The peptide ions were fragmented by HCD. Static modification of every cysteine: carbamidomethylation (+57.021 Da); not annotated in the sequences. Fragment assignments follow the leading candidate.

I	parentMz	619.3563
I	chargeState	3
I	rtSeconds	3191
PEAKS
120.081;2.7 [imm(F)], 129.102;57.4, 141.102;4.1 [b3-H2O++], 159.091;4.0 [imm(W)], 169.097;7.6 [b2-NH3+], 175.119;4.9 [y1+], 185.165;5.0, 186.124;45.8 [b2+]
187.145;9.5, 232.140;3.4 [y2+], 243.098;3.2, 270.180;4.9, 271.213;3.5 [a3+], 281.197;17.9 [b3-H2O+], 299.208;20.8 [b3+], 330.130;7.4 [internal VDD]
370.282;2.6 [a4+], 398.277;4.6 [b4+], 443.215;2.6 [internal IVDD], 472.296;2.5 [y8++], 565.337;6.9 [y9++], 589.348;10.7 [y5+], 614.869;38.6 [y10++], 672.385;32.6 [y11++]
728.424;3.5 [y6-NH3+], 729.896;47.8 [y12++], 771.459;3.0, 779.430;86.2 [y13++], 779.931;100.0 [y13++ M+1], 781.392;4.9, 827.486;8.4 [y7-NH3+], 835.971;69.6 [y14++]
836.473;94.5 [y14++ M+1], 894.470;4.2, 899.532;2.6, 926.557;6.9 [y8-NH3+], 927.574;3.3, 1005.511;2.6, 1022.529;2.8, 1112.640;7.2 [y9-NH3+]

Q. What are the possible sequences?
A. {"GKIVDDVWVVRPLFGR": "firm, 99%"}

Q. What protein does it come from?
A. Acid phosphatase type 7 (ACP7, Q6ZNF0), residues 419 to 434.